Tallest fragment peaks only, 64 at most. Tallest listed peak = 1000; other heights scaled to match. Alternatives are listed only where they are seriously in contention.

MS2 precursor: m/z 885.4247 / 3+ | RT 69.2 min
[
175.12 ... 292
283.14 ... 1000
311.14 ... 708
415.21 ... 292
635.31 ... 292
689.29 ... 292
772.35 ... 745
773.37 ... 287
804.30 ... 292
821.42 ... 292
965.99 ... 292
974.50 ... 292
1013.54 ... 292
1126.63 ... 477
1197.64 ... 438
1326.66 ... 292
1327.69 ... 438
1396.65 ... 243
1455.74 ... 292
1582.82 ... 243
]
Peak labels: 175.12 (y1 +R) | 635.31 (y5) | 1013.54 (y8 +QLH) | 1197.64 (y10 +AL) | 1326.66 (y11 +E) | 1582.82 (y13 +QQ) | 311.14 (b2 +YF) | 283.14 (a2)
First choice: YFVGEEALYQQEALQLHSPFER, 0.90
PTMs: none
Calculated mass: 2653.2813 Da
Precursor mass error: -10.9 ppm
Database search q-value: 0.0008
Order taken from the database: Y1-F2, V3-Y9, A13-L14, Q15-H17, S18-E21

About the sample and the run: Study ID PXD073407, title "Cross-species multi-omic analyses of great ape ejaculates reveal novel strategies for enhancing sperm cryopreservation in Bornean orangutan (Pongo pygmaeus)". Organisms in this study: Pan troglodytes and Pongo pygmaeus. Conditions of this sample: material: sperm cells. The protein sample was treated with trypsin for digestion. The experiment used Orbitrap Fusion as its mass spectrometer.